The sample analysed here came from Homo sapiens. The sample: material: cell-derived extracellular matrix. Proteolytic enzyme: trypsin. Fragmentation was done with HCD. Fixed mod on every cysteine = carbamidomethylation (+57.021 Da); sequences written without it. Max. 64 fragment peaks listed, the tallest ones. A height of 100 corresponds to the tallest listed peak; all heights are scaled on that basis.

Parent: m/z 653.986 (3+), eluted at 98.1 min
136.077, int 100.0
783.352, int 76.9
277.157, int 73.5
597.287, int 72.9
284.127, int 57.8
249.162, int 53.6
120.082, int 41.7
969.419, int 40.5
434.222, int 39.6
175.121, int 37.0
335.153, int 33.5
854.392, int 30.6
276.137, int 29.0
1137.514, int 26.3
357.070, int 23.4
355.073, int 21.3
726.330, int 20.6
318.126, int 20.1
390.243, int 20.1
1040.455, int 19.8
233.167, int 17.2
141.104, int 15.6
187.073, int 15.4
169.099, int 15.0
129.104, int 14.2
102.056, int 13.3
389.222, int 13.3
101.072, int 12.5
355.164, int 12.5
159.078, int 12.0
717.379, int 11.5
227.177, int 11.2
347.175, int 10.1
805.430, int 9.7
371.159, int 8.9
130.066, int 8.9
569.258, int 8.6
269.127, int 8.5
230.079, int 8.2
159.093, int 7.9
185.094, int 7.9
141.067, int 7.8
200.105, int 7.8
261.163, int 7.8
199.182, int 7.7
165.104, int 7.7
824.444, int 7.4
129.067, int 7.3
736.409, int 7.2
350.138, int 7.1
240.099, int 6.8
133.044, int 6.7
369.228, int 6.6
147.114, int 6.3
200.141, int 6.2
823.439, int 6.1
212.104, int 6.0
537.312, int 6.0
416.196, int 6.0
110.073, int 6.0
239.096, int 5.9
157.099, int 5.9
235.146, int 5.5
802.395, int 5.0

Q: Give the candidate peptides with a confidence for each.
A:
* LYIFQASPADAGQ[+0.9840]YVCR (prob. 0.99)

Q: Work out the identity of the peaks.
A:
136.077: immonium Y
783.352: y6
277.157: b2
597.287: y4
284.127: int(PAD)
249.162: a2
120.082: immonium F
969.419: y8
434.222: y3
175.121: y1
335.153: y2
854.392: y7
276.137: int(FQ)
1137.514: y10
726.330: y5
318.126: y2-NH3
390.243: b3
1040.455: y9
233.167: int(IF-CO)
141.104: int(PA-CO)
187.073: int(AD)
169.099: int(PA)
389.222: int(IFQ)
101.072: immonium Q
355.164: int(PADA)
159.078: int(AS)
347.175: int(FQA)
805.430: b7-H2O
371.159: int(SPAD)
569.258: y10²⁺
185.094: int(SP)
141.067: int(AS-H2O)
200.105: int(QA)
261.163: int(IF)
129.067: int(AG)
736.409: b6
350.138: int(GQ[+0.9840]Y)
133.044: immonium C(cam)
823.439: b7
537.312: b4
157.099: int(SP-CO)

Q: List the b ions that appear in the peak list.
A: b2, b3, b4, b6 and b7.